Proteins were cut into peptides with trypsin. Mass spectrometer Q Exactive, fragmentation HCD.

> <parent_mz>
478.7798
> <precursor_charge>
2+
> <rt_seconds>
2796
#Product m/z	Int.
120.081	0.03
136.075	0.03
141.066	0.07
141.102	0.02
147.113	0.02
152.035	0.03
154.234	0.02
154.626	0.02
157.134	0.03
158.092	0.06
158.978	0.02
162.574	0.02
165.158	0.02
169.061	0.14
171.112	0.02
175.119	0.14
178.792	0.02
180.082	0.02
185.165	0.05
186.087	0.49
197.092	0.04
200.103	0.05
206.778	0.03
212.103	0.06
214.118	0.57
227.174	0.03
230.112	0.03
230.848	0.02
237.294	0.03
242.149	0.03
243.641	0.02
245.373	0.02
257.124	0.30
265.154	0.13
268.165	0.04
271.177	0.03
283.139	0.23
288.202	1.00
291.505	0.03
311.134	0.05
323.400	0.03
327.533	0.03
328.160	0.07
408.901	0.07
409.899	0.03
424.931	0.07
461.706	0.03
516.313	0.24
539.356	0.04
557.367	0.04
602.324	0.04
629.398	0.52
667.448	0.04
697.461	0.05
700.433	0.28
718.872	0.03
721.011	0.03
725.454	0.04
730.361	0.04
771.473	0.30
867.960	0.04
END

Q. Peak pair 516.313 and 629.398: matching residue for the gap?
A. Difference 113.085, in line with leucine or isoleucine (L/I) (residue mass 113.084).

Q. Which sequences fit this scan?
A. ANAAIIDLR
P(correct): 99%
Runners-up: -

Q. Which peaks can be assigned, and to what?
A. 158.092 = a2 | 169.061 = b2-NH3 | 175.119 = y1 | 186.087 = b2 | 227.174 = internal II | 257.124 = b3 | 271.177 = y2-NH3 | 288.202 = y2 | 311.134 = b4-NH3 | 328.160 = b4 | 516.313 = y4 | 629.398 = y5 | 700.433 = y6 | 771.473 = y7

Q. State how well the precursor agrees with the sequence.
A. The computed m/z is 478.7798; the error is therefore 0.0 ppm.